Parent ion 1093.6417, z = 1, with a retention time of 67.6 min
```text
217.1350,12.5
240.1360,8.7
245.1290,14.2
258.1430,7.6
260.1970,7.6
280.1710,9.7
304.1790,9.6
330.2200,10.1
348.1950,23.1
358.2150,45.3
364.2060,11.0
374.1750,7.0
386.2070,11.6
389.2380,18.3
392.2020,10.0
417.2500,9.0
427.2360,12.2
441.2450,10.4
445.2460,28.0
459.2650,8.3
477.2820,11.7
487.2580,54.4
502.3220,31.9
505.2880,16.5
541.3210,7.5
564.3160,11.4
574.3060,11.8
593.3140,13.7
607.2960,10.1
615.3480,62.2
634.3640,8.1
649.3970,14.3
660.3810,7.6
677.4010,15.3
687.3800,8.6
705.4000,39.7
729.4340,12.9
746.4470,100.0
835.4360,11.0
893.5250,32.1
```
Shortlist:
1. SLFPFIEKL [99%]
Modifications: none
Molecular formula: C55H84N10O13
Theoretical neutral mass: 1092.6219 Da
Matched intensity: 79%
Cleavages seen: 6 of 8
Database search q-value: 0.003
Protein: Arf-GAP with SH3 domain, ANK repeat and PH domain-containing protein 3 (ASAP3, Q8TDY4)
Residues: 235-243
Species: Homo sapiens
Measured neutral mass: 1092.634 Da
Residues whose order the peaks leave open: S1-L2, K8-L9
Marked peaks: 260.1970 y2 | 389.2380 y3 | 502.3220 y4 | 649.3970 y5 | 746.4470 y6 | 893.5250 y7 | 348.1950 b3 | 445.2460 b4 | 705.4000 b6 | 729.4340 y6-17 | 427.2360 b4-18 | 574.3060 b5-18 | 687.3800 b6-18 | 417.2500 a4 | 677.4010 a6 | 217.1350 internal-FP-28 | 240.1360 internal-EK-18 | 245.1290 internal-FP | 258.1430 internal-EK | 358.2150 internal-LFP | 392.2020 internal-FPF | 487.2580 internal-PFIE | 505.2880 internal-LFPF | 615.3480 internal-PFIEK

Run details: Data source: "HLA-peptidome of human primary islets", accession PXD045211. In terms of species, the sample is from Homo sapiens. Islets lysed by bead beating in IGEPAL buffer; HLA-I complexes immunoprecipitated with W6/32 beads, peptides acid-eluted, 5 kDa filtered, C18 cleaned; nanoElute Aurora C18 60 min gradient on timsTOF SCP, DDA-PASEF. Sample details: material: pancreatic islets; clinical group: non-diabetic donor; treatment: none (untreated); extract: HLA class I-bound peptides (W6/32 immunoprecipitation). The peptides went into the measurement without being digested by a protease. MS instrument: timsTOF SCP.